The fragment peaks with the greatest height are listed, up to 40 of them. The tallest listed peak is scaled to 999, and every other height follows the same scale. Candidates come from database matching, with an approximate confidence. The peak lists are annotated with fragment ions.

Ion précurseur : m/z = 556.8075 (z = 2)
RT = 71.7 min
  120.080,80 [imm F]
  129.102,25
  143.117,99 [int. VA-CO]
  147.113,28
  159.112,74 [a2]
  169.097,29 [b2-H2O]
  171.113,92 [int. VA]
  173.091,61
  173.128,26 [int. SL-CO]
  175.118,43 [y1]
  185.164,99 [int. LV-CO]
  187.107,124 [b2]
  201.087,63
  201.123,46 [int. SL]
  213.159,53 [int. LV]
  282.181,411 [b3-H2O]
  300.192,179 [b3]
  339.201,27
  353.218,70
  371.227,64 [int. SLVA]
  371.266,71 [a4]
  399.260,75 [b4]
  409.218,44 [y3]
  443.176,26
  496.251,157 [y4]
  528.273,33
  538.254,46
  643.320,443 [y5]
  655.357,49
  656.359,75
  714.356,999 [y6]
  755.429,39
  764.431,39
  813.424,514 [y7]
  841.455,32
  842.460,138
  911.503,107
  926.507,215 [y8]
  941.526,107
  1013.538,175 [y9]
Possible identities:
#1 VSLVAFSSFR 99%
Modifications: none
Calculated monoisotopic mass: 1111.6026 Da
Share of listed intensity explained: 81%
Backbone bonds with an ion: 8 of 9
Observed mass: 1111.600 Da

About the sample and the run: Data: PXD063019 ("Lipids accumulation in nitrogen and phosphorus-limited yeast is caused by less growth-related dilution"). The study covers Yarrowia lipolytica and Rhodotorula toruloides. Experimental condition: strain: IFO0880; material: cells; method: label-free data-dependent acquisition, Orbitrap Fusion Lumos. Digestion: trypsin. MS/MS fragmentation: HCD.